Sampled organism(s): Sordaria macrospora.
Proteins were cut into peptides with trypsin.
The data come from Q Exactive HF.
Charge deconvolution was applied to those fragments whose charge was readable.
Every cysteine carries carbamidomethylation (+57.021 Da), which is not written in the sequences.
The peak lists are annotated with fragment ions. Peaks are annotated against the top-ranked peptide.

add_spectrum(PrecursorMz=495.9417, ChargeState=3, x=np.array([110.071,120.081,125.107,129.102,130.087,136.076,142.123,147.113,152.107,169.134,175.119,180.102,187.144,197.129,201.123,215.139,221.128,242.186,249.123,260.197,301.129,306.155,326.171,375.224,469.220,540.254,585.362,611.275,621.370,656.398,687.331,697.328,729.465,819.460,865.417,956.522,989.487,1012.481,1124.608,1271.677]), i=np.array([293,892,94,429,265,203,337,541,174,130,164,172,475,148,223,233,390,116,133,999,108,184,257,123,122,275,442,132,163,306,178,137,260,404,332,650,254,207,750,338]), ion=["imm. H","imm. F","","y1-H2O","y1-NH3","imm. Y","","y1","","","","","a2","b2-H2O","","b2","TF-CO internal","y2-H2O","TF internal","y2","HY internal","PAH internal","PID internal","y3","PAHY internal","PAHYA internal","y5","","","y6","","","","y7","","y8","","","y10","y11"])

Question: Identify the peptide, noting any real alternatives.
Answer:
  LTFPAHYAPIDIK (0.99)

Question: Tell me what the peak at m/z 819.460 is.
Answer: m/z 819.460 is due to y7, that is, the last 7 residues (YAPIDIK), charge 1+.

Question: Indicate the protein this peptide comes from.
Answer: Pyrroloquinoline quinone-dependent pyranose dehydrogenase beta-propeller domain-containing protein (SMACR_09305, A0A8S8ZWW0), residues 329 to 341.

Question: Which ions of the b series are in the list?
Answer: b2.